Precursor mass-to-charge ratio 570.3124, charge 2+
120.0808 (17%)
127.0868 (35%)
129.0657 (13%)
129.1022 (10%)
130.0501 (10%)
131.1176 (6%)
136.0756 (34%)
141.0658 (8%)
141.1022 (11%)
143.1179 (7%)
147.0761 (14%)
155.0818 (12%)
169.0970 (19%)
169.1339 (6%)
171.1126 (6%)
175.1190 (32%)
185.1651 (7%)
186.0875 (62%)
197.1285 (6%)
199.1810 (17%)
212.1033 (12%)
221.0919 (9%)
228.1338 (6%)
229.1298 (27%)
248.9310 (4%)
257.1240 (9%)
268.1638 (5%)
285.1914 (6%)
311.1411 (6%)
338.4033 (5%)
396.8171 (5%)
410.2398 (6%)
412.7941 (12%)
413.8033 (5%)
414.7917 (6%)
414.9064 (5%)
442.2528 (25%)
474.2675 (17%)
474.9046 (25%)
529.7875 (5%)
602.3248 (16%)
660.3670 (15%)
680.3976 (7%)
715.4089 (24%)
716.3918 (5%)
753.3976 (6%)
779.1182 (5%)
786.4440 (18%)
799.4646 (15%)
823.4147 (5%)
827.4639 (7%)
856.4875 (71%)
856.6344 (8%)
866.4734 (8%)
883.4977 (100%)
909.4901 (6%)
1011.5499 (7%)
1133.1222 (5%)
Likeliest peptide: GAGAPALQGLER
Conf.: 99%
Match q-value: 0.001
Protein: Amino acid adenylation domain-containing protein (PTSG_07900, F2UGN2)
Location: 1949-1960
Protein's organism: Salpingoeca rosetta
Precursor neutral mass: 1138.610 Da
Fragment assignments: y1+ = 175.1190, y4+ = 474.2675, y5+ = 602.3248, y6+ = 715.4089, y7+ = 786.4440, y8+ = 883.4977, y8++ = 442.2528, y10+ = 1011.5499, b2+ = 129.0657, b3+ = 186.0875, b4+ = 257.1240, y8-NH3+ = 866.4734, a4+ = 229.1298, int. PALQ = 410.2398

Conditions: The proteins underwent trypsin digestion.